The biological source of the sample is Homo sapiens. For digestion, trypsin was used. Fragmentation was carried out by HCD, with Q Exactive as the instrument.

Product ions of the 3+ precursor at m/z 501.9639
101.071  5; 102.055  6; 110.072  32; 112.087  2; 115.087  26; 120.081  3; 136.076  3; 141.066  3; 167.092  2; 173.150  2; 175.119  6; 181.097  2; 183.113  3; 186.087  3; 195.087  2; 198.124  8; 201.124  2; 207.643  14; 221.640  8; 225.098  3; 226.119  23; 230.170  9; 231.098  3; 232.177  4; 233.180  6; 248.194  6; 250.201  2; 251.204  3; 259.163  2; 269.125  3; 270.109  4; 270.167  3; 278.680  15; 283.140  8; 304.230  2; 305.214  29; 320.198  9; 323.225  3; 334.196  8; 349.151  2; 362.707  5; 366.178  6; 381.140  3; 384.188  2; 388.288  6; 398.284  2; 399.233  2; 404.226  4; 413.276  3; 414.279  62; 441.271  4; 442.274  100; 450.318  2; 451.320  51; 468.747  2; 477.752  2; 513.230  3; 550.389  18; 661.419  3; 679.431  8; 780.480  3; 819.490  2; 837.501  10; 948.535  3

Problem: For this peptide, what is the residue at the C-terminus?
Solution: Lysine (K).

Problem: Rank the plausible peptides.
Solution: [+304.2071]-HPQGTEVK[+304.2071]
Chance of being right: 0.99

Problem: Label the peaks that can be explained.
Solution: Imm-Q = 101.071; Imm-E = 102.055; Imm-H = 110.072; internal QG = 186.087; internal PQ-CO = 198.124; b1(2+) = 221.640; internal PQ = 226.119; internal TE = 231.098; b2(2+) = 270.167; internal PQG = 283.140; intact tag = 305.214; b3(2+) = 334.196; b4(2+) = 362.707; internal PQGT = 384.188; b5-H2O(2+) = 404.226; a1 = 414.279; b1 = 442.274; y1 = 451.320; b6-H2O(2+) = 468.747; b6(2+) = 477.752; internal PQGTE = 513.230; y2 = 550.389; y3-H2O = 661.419; y3 = 679.431; y4 = 780.480; y5-H2O = 819.490; y5 = 837.501; y6-NH3 = 948.535

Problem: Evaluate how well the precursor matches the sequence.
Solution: Since the calculated m/z is 501.9640, the error works out to -0.2 ppm.